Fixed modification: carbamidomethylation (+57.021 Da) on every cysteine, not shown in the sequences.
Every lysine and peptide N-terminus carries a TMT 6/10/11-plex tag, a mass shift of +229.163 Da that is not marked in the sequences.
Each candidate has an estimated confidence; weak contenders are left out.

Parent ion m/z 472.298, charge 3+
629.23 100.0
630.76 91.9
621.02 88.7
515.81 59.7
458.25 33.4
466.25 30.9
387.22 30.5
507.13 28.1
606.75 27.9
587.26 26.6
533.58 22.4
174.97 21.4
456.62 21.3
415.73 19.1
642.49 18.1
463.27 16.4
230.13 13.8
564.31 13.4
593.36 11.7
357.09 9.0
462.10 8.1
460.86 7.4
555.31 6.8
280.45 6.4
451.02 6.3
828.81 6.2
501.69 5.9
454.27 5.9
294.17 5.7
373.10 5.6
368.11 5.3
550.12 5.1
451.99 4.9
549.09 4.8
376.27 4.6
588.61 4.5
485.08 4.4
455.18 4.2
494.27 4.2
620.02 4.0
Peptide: KGEGISPLR - 0.99
Modified residues: only the fixed ones | Chemical formula: C57[13C]8H113N15[15N]2O17 | Calculated monoisotopic mass: 1413.8709 Da | Matched intensity: 47% | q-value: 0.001 | Protein match: Calmodulin-regulated spectrin-associated protein 2 (Camsap2, Q8C1B1) | Precursor neutral mass: 1413.872 Da | Residues the ladder does not order: G2-E3, I5-S6
Interpreted peaks:
* 174.97 = y1
* 294.17 = b1 2+
* 368.11 = y3-NH3
* 387.22 = b3 2+
* 415.73 = b4 2+
* 463.27 = b5-H2O 2+
* 466.25 = prec-H2O 3+
* 507.13 = b6-H2O 2+ or b6-NH3 2+
* 515.81 = b6 2+
* 555.31 = b7-H2O 2+
* 564.31 = b7 2+
* 587.26 = b1
* 621.02 = b8 2+
* 642.49 = y6

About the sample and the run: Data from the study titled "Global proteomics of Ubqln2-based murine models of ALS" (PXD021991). The study's record names Homo sapiens and Mus musculus. Enzyme used for proteolysis: trypsin. Fragmentation: CID. MS2 resolution: low (0.5 m/z tolerance).